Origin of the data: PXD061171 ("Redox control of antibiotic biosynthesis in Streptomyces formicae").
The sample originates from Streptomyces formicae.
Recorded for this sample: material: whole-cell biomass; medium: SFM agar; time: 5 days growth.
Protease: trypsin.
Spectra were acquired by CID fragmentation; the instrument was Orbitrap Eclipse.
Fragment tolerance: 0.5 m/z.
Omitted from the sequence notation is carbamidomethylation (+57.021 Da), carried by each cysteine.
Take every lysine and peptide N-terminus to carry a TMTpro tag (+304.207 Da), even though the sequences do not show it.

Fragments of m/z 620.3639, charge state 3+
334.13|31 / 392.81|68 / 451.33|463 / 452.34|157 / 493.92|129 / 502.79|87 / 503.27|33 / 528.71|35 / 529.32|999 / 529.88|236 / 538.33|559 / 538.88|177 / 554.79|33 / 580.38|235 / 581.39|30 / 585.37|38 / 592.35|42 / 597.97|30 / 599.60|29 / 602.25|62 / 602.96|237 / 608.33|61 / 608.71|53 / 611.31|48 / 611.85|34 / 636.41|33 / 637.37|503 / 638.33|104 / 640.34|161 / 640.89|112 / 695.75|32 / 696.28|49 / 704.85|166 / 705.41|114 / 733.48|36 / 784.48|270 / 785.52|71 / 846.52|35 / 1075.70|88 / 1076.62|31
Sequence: TVLDLGTAFGEK 0.99
Modified residues: only the fixed ones | Monoisotopic mass: 1858.0697 Da | Precursor mass error: +0.1 ppm | Bond coverage: 7 of 11 | Source protein: DNA polymerase I (polA, A0A291Q672) | Organism: Streptomyces formicae
Peak labels: {"y4++": 392.81, "y1+": 451.33, "b7-H2O++": 493.92, "b7++": 502.79, "b8-H2O++": 529.32, "b8++": 538.33, "y8-H2O++": 554.79, "y2+": 580.38, "y2+ isotope": 581.39, "b9-H2O++": 602.96, "b9++": 611.85, "y3+": 637.37, "y3+ isotope": 638.33, "b10++": 640.34, "b11++": 704.85, "b4+": 733.48, "y4+": 784.48, "y4+ isotope": 785.52, "b5+": 846.52, "b8+": 1075.70, "b8+ isotope": 1076.62}